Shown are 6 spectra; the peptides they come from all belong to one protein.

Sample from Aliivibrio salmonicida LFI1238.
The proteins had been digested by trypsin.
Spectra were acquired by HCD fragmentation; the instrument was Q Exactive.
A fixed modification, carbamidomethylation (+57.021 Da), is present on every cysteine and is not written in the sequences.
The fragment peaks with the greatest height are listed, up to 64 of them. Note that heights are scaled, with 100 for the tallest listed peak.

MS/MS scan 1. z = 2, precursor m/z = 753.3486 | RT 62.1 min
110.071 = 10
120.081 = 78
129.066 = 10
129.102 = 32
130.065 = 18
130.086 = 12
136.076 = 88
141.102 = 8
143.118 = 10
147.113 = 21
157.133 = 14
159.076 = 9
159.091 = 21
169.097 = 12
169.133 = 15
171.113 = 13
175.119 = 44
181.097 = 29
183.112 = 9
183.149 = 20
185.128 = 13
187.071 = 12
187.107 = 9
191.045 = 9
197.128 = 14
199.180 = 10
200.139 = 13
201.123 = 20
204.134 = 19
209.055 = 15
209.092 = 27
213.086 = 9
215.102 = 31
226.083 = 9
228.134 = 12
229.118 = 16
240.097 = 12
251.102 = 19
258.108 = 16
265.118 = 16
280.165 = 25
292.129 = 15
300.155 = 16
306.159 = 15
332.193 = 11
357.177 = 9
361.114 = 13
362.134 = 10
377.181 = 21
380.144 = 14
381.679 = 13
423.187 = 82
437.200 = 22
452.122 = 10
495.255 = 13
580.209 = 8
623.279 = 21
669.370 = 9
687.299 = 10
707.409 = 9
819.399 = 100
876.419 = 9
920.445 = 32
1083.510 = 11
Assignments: 175.119 y1, 306.159 y2, 437.200 y3, 623.279 y4, 819.399 y6, 920.445 y7, 1083.510 y8, 209.092 b2, 423.187 b4, 687.299 b6, 181.097 a2, 280.165 a3, 169.133 int PV-CO, 187.107 int VD-CO, 197.128 int PV, 215.102 int VD, 265.118 int YT, 362.134 int DYT-H2O, 380.144 int DYT, 136.076 imm(Y), 159.091 imm(W)
Proposed peptide: [Gln->pyro-Glu]-QPVDYTPVWMMR
Assignment confidence: near certain, 99%

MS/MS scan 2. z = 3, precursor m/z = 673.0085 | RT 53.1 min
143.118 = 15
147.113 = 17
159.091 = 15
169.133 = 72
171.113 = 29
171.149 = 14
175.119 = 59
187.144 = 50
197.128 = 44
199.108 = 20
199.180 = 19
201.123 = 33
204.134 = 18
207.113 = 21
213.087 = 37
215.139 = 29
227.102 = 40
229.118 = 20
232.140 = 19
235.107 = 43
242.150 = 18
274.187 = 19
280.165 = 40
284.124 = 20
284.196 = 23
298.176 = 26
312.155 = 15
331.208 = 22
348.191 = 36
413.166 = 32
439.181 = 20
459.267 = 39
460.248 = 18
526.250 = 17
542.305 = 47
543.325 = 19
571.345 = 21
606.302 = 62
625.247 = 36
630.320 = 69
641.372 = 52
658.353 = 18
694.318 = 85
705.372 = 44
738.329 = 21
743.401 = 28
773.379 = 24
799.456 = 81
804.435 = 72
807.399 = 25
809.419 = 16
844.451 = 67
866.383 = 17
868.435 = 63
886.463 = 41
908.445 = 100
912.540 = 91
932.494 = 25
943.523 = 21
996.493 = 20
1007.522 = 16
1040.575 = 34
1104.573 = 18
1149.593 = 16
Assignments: 175.119 y1, 274.187 y2, 459.267 y4, 606.302 y5, 705.372 y6, 868.435 y7, 996.493 y8, 171.113 b2, 284.196 b3, 542.305 y5-CH4SO, 641.372 y6-CH4SO, 804.435 y7-CH4SO, 932.494 y8-CH4SO, 143.118 a2, 284.124 int PEG, 413.166 int PEGE, 439.181 int PDPE, 526.250 int PEGEL, 625.247 int PDPEGE
Proposed peptide: IGIPDPEGELQYVM[Oxidation]NAVR
Assignment confidence: near certain, 99%
Further peaks fit a co-eluting peptide: KLDTILDIPVTISM[Oxidation]EVGR (3+, m/z 672.71): 232.140 y2, 331.208 y3, 460.248 y4, 571.345 b5, 694.318 y6, 799.456 b7, 807.399 y7, 908.445 y8, 912.540 b8, 1007.522 y9, 1104.573 y10

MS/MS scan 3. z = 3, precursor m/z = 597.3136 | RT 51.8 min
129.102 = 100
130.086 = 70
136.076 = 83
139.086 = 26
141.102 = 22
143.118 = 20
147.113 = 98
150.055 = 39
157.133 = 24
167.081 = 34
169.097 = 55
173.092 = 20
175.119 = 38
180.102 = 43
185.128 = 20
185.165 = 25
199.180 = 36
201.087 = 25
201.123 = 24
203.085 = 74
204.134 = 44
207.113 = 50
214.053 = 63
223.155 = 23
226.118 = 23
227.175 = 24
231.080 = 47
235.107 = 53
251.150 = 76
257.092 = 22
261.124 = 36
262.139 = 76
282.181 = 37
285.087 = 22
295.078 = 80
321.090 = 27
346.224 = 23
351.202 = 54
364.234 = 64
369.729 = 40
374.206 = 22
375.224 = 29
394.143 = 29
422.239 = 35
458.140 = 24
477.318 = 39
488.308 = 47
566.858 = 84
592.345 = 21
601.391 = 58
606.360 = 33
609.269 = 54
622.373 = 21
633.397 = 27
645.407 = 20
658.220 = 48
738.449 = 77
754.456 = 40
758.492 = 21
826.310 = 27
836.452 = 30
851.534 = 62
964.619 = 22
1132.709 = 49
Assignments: 147.113 y1, 262.139 y2, 375.224 y3, 488.308 y4, 601.391 y5, 738.449 y6, 369.729 y6^2, 851.534 y7, 964.619 y8, 1132.709 y10, 566.858 y10^2, 295.078 b2, 458.140 b3, 658.220 b5, 826.310 b7, 129.102 y1-H2O, 130.086 y1-NH3, 622.373 y11-H2O^2, 231.080 b2-CH4SO, 394.143 b3-CH4SO, 282.181 int PAI, 364.234 int ILH, 477.318 int ILHL, 645.407 int PAILHL, 136.076 imm(Y)
Proposed peptide: M[Oxidation]M[Oxidation]YAEPAILHLLLDK
Assignment confidence: near certain, 99%
Further peaks fit a co-eluting peptide: LM[Oxidation]SNFFAQTEALAFGK (3+, m/z 597.63): 204.134 y2, 351.202 y3, 422.239 y4, 606.360 y6, 609.269 b5, 836.452 y8

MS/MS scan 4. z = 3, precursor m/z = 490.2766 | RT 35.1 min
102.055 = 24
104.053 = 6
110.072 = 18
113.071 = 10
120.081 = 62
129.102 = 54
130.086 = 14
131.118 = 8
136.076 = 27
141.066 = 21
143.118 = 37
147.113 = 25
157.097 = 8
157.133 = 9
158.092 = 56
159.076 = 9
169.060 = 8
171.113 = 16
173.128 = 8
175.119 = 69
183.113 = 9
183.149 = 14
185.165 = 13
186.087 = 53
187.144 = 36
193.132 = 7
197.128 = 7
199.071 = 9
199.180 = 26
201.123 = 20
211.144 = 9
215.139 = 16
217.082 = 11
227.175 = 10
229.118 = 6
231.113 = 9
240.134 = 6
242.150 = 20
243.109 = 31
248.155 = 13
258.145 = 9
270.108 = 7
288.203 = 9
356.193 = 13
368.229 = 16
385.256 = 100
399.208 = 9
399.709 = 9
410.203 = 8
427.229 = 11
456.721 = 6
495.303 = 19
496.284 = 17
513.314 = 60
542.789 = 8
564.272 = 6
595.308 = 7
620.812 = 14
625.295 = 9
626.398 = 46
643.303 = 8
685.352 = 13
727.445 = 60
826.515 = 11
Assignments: 175.119 y1, 288.203 y2, 385.256 y3, 193.132 y3^2, 513.314 y4, 626.398 y5, 727.445 y6, 826.515 y7, 186.087 b2, 243.109 b3, 356.193 b4, 427.229 b5, 643.303 b7, 368.229 y3-NH3, 495.303 y4-H2O, 496.284 y4-NH3, 169.060 b2-NH3, 410.203 b5-NH3, 625.295 b7-H2O, 158.092 a2, 141.066 int AS-H2O, 143.118 int GL-CO, 159.076 int AS, 171.113 int GL, 173.128 int VT-CO, 183.113 int VT-H2O, 183.149 int PL-CO, 187.144 int TL-CO, 197.128 int TL-H2O, 199.071 int SE-H2O, 201.123 int VT, 211.144 int PL, 215.139 int TL, 217.082 int SE, 229.118 int EV, 242.150 int LQ, 102.055 imm(E)
Proposed peptide: NAGLASEVTLQPLR
Assignment confidence: near certain, 99%

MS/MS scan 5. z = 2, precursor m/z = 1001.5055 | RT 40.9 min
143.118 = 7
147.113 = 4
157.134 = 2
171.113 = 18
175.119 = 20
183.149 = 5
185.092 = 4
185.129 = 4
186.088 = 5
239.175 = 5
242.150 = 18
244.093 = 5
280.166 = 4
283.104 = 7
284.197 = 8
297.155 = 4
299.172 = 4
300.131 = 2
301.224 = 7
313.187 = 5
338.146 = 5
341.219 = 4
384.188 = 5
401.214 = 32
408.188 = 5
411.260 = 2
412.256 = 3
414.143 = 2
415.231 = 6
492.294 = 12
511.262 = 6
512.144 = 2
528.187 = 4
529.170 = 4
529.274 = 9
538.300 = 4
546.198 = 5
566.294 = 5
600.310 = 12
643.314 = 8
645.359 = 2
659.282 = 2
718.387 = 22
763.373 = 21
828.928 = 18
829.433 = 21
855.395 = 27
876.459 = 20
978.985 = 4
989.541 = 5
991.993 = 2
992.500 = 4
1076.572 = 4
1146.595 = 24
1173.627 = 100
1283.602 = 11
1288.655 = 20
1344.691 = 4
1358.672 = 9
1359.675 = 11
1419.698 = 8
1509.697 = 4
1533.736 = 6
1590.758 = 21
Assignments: 175.119 y1, 401.214 y3, 529.274 y4, 600.310 y5, 763.373 y6, 876.459 y7, 989.541 y8, 1076.572 y9, 1173.627 y10, 1288.655 y11, 1419.698 y12, 1533.736 y13, 1590.758 y14, 171.113 b2, 284.197 b3, 412.256 b4, 384.188 y3-NH3, 511.262 y4-H2O, 566.294 b6-NH3, 143.118 a2, 992.500 precursor-H2O^2, 157.134 int AL-CO, 185.092 int PS, 185.129 int AL, 186.088 int QG, 242.150 int LQ, 297.155 int AQP, 299.172 int LQG, 300.131 int QGN, 313.187 int ALQ, 411.260 int PSIL, 645.359 int PSILYA
Proposed peptide: VALQGNMDPSILYAQPER
Assignment confidence: near certain, 99%

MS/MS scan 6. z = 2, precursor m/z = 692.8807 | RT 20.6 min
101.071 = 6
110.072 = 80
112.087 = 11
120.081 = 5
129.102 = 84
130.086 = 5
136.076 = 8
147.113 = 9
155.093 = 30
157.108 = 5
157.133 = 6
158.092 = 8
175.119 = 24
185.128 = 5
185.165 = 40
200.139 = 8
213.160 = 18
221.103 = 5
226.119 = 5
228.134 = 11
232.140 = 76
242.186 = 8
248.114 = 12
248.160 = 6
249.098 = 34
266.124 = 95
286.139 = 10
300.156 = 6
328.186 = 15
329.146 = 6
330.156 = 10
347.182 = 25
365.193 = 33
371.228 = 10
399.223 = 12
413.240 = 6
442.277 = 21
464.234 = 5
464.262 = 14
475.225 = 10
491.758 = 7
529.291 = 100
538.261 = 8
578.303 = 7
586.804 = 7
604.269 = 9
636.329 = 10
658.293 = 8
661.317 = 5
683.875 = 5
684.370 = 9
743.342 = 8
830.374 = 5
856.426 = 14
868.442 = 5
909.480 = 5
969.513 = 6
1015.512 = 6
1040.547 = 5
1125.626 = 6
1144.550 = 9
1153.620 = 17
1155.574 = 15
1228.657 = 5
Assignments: 175.119 y1, 232.140 y2, 475.225 y4, 604.269 y5, 529.291 y9^2, 586.804 y10^2, 213.160 b2, 328.186 b3, 399.223 b4, 1153.620 b10, 157.108 y1-H2O, 158.092 y1-NH3, 743.342 y6-NH3, 856.426 y7-NH3, 969.513 y8-NH3, 1040.547 y9-NH3, 1155.574 y10-NH3, 185.165 a2, 371.228 a4, 1125.626 a10, 683.875 precursor-H2O^2, 684.370 precursor-NH3^2, 286.139 int VDA, 300.156 int DAL, 413.240 int DALI, 112.087 imm(R-NH3)
Proposed peptide: IVDALIRENEGR
Assignment confidence: near certain, 99%

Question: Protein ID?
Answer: Uroporphyrinogen decarboxylase (hemE, B6ENB7).

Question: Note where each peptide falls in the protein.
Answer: QPVDYTPVWMMR (16-27), NAGLASEVTLQPLR (52-65), IGIPDPEGELQYVMNAVR (112-129), MMYAEPAILHLLLDK (170-184), IVDALIRENEGR (230-241), VALQGNMDPSILYAQPER (286-303).

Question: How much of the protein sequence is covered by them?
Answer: 89 of 355 residues, which is 25%.